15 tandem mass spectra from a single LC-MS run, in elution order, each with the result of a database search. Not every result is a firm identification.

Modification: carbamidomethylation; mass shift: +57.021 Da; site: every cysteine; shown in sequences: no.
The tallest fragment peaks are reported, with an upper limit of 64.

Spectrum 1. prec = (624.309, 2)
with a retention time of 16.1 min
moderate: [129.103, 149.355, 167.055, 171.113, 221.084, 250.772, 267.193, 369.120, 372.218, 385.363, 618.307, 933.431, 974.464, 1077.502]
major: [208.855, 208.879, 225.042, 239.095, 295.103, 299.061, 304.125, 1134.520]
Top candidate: unassigned

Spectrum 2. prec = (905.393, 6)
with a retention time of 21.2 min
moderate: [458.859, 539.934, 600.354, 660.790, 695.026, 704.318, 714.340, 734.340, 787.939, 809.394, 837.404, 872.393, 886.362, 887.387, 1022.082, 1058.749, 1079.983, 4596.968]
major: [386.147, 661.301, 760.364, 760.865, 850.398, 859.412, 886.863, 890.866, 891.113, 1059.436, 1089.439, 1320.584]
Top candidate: unassigned

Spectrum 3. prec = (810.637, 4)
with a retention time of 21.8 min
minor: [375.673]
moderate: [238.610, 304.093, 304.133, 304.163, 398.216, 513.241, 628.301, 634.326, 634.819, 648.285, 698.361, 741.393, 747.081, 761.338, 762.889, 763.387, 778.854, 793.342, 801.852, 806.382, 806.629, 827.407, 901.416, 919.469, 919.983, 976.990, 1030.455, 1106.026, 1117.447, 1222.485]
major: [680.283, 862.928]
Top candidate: ERLDNICESGNNIAEEKPQNRPEIEER
Confidence in the match: probable, 90%
Could also be: none
Share of listed intensity explained: 52% | Cleavages seen: 11 of 26 | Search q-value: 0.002
Fragment ions: 304.163: y2, 628.301: b5, 634.326: y10^2+, 698.361: y11^2+, 741.393: b6, 762.889: y12^2+, 763.387: y12^2+ iso1, 806.382: precursor-17^4+, 806.629: precursor-17^4+ iso1, 827.407: y13^2+, 862.928: y14^2+, 901.416: b7, 919.469: y15^2+, 1030.455: b8

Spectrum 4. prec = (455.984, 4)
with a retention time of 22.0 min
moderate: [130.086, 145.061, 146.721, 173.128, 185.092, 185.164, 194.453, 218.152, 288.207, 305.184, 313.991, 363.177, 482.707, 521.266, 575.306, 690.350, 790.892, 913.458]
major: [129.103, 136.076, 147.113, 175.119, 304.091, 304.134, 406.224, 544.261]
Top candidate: SGPSLTEHVHADLATSAK
Confidence in the match: probable, 90%
Could also be: none
Share of listed intensity explained: 41% | Cleavages seen: 8 of 17 | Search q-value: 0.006
Fragment ions: 129.103: y1-18, 130.086: y1-17, 145.061: b2, 147.113: y1, 218.152: y2, 305.184: y3, 406.224: y4, 575.306: y11^2+, 690.350: y13^2+, 913.458: y9

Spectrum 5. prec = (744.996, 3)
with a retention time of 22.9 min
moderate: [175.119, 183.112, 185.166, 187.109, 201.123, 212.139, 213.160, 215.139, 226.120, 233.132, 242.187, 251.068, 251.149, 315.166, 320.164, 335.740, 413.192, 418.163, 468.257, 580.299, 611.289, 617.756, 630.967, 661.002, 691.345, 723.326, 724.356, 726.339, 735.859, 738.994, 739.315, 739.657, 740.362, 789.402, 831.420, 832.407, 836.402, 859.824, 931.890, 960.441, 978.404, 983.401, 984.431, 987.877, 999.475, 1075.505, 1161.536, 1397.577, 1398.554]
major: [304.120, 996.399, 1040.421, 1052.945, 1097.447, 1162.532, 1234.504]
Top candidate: KLEGSSAYYHGGPCDLYCR
Confidence in the match: confident, 99%
Could also be: none
Share of listed intensity explained: 44% | Cleavages seen: 10 of 18 | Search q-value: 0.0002
Fragment ions: 175.119: y1, 242.187: b2, 611.289: y4, 617.756: y10^2+, 738.994: precursor-18^3+, 739.315: precursor-17^3+, 836.402: b8, 931.890: y16^2+, 983.401: y7, 987.877: y17-17^2+, 996.399: y17^2+, 999.475: b9, 1040.421: y8, 1052.945: y18^2+, 1097.447: y9, 1234.504: y10, 1397.577: y11

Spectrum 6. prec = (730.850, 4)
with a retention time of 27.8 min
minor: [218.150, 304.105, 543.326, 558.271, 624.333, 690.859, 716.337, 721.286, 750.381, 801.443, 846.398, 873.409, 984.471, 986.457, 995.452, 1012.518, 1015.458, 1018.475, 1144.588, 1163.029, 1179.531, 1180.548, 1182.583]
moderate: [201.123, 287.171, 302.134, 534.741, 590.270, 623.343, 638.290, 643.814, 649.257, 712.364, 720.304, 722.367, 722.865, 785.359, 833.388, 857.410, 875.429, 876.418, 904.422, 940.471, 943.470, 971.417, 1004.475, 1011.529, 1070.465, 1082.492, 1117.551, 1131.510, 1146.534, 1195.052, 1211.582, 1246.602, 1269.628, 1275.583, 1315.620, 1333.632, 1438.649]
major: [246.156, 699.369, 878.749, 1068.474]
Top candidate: TGKPICRPLFM[+15.9949]DEYKPGEFYNDAR
Confidence in the match: probable, 90%
Could also be: none
Share of listed intensity explained: 32% | Cleavages seen: 7 of 23 | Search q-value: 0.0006
Fragment ions: 246.156: y2, 287.171: b3, 534.741: y9^2+, 590.270: y10-17^2+, 624.333: PICRP internal, 638.290: y5, 785.359: y6, 846.398: y20^3+, 878.749: y21^3+, 971.417: y8, 1068.474: y9

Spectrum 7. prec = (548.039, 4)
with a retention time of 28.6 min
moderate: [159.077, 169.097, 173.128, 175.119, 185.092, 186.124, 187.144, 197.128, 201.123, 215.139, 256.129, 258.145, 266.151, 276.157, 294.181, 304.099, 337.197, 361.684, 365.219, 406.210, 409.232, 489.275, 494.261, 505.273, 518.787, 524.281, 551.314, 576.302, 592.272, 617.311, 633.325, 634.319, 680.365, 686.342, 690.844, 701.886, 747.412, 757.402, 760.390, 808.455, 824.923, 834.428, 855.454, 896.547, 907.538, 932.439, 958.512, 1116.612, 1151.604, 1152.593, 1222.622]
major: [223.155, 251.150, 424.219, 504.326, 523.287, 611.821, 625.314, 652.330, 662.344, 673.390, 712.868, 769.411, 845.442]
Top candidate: TGPPAVELTTADEVKEFKEK
Confidence in the match: confident, 99%
Could also be: none
Share of listed intensity explained: 52% | Cleavages seen: 14 of 19 | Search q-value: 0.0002
Fragment ions: 159.077: b2, 169.097: PA internal, 187.144: LT-28 internal, 197.128: LT-18 internal, 215.139: LT internal, 256.129: b3, 258.145: y2-18, 266.151: PPA internal, 276.157: y2, 365.219: PPAV internal, 406.210: b5-18, 424.219: b5, 494.261: PPAVE internal, 505.273: b6-18, 518.787: y8^2+, 523.287: b6, 551.314: y4, 576.302: y9^2+, 611.821: y10^2+, 634.319: b7-18, 652.330: b7, 662.344: y11^2+, 680.365: y5, 712.868: y12^2+, 769.411: y13^2+, 808.455: y6, 824.923: y14-18^2+, 958.512: y17-18^2+, 1151.604: y9, 1222.622: y10

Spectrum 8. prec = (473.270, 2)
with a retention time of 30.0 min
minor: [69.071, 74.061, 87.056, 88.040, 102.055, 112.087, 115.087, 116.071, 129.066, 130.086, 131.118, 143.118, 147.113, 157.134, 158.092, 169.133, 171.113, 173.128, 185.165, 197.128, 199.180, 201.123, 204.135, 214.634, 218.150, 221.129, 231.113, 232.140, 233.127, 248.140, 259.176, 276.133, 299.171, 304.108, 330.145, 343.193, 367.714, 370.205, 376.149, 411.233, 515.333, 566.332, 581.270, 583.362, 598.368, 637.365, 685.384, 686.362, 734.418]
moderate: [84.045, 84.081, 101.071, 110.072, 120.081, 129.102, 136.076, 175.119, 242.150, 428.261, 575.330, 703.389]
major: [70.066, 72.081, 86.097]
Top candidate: GLAGATTLGGK
Confidence in the match: possible, 60%
Could also be: none of these - possible, 40%
Fragment ions: 74.061: Imm-T, 84.081: Imm-K-17, 86.097: Imm-L/I, 129.102: y1-18, 130.086: y1-17, 143.118: a2, 147.113: y1, 171.113: b2, 204.135: y2, 242.150: b3, 299.171: b4, 370.205: b5, 685.384: b8

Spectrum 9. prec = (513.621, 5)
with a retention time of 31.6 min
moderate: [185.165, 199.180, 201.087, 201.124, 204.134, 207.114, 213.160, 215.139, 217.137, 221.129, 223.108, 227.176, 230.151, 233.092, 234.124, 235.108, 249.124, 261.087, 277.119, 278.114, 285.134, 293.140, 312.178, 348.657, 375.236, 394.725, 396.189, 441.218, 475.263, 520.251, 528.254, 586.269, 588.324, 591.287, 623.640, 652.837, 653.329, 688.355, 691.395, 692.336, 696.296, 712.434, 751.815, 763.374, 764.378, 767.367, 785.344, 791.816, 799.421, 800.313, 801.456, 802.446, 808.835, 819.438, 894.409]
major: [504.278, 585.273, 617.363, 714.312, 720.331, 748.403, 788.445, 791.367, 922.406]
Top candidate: YNFEQFHFHWGGNDAEGSEHR
Confidence in the match: probable, 90%
Could also be: none
Share of listed intensity explained: 19% | Cleavages seen: 7 of 20 | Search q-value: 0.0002
Fragment ions: 261.087: b2-17, 278.114: b2, 293.140: y5^2+, 312.178: y2, 348.657: y6-18^2+, 441.218: y3, 528.254: y4, 585.273: y5, 696.296: y6-18, 714.312: y6, 785.344: y7
Another precursor seems to contribute: RYAEAEAMIESLR (3+), giving 375.236: y3, 504.278: y4, 520.251: b4, 591.287: b5, 617.363: y5, 720.331: b6, 748.403: y6, 791.367: b7, 819.438: y7, 922.406: b8

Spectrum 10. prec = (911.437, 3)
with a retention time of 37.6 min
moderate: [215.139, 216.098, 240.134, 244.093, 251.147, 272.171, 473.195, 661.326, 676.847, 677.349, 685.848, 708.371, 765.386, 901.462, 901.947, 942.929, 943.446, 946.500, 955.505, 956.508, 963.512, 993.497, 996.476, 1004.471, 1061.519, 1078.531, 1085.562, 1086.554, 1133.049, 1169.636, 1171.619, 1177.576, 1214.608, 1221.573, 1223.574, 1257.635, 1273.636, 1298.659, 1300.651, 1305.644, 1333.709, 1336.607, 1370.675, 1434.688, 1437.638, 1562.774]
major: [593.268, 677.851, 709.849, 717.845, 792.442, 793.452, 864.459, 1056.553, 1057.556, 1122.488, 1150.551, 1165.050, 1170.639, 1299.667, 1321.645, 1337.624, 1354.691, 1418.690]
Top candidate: no reliable match

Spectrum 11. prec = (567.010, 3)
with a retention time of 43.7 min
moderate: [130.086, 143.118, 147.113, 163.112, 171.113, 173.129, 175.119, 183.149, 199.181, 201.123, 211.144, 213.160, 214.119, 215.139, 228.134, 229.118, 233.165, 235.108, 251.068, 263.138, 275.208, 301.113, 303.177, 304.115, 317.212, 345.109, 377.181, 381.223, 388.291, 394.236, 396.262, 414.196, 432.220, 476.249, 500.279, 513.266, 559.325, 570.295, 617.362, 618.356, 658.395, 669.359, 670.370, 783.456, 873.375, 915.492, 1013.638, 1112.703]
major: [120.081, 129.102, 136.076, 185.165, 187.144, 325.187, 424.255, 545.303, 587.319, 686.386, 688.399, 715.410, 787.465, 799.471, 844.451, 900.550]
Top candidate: none found

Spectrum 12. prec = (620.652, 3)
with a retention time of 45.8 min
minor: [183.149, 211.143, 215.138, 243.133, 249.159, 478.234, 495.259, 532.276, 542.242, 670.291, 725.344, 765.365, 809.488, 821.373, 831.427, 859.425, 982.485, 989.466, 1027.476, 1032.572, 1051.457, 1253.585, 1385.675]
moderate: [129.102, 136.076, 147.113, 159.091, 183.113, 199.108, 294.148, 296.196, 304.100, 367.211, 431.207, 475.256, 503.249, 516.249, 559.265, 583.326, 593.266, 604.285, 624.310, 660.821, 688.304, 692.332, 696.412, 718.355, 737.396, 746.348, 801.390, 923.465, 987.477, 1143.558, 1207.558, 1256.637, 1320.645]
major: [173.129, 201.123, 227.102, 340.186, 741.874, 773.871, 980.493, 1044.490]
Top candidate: ISIPELYGWIEQHM[+15.9949]K
Confidence in the match: confident, 99%
Could also be: none
Share of listed intensity explained: 84% | Cleavages seen: 13 of 14 | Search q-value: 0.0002
Fragment ions: 129.102: y1-18, 136.076: Imm-Y, 147.113: y1, 159.091: Imm-W, 173.129: a2, 183.113: b2-18, 183.149: IP-28 internal, 199.108: PE-28 internal, 201.123: b2, 211.143: IP internal, 215.138: EL-28 internal, 227.102: PE internal, 243.133: EL internal, 294.148: y2, 296.196: b3-18, 340.186: IPE internal, 367.211: y3-64, 431.207: y3, 503.249: PELY internal, 516.249: y12^3+, 542.242: y4-17, 559.265: y4, 604.285: y9^2+, 624.310: y5-64, 660.821: y10^2+, 670.291: y5-18, 688.304: y5, 725.344: y11^2+, 737.396: y6-64, 741.874: y12-64^2+, 746.348: PELYGW internal, 765.365: y12-17^2+, 773.871: y12^2+, 801.390: y6, 980.493: y8-64, 987.477: y7, 1027.476: y8-17, 1044.490: y8, 1143.558: y9-64, 1207.558: y9, 1256.637: y10-64, 1320.645: y10

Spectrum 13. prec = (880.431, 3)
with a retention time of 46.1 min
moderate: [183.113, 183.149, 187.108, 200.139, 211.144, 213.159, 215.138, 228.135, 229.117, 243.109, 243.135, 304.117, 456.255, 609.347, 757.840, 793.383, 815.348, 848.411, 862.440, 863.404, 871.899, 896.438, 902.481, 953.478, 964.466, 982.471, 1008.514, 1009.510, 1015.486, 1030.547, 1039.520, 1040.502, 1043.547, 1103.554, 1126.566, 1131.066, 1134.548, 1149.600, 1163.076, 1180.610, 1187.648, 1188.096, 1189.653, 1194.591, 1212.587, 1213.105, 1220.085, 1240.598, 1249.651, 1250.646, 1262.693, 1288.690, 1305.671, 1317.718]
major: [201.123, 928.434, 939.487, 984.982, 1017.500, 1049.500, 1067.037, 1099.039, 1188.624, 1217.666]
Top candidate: SLNGAVELLLGCFREEDGQM[+15.9949]KEK
Confidence in the match: probable, 90%
Could also be: none
Share of listed intensity explained: 35% | Cleavages seen: 9 of 22 | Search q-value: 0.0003
Fragment ions: 183.113: b2-18, 201.123: b2, 228.135: GAV internal, 243.109: NGA internal, 815.348: y13^2+, 871.899: y14^2+, 896.438: y15-64^2+, 928.434: y15^2+, 984.982: y16^2+, 1017.500: y17-64^2+, 1040.502: y17-18^2+, 1049.500: y17^2+, 1067.037: y18-64^2+, 1099.039: y18^2+, 1131.066: y20-64^2+, 1134.548: y19^2+, 1163.076: y20^2+, 1220.085: y21^2+

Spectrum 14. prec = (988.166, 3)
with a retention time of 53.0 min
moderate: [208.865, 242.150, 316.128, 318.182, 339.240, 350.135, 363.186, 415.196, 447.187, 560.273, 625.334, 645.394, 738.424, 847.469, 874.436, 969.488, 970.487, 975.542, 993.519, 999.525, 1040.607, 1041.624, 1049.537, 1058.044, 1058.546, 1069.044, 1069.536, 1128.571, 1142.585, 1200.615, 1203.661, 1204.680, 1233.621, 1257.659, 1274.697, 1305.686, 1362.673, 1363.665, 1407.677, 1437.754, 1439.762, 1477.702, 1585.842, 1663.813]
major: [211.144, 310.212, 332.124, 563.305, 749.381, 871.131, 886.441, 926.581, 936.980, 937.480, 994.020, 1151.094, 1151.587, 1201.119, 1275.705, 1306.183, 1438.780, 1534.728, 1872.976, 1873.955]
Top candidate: unassigned

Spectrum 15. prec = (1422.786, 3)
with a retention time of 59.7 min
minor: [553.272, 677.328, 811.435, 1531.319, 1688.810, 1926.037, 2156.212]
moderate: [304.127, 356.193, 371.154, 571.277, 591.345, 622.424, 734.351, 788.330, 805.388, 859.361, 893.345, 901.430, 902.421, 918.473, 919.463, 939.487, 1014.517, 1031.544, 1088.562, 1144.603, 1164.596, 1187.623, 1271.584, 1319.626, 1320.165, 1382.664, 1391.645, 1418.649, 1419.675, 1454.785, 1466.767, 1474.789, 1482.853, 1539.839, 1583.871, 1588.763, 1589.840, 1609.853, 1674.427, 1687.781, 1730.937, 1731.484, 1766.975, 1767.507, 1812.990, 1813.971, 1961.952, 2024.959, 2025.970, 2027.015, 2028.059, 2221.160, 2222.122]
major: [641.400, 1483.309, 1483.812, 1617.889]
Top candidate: not identified

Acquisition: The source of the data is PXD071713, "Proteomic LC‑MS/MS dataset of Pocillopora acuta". The biological source of the sample is Pocillopora acuta. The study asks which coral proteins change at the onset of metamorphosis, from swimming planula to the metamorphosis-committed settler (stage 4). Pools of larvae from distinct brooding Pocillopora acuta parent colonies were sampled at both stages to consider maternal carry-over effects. Sample conditions: material: whole larvae (pool of 10); time: stage 4 settler. Cleavage enzyme: trypsin. Note that the data were acquired on Q Exactive HF with HCD fragmentation.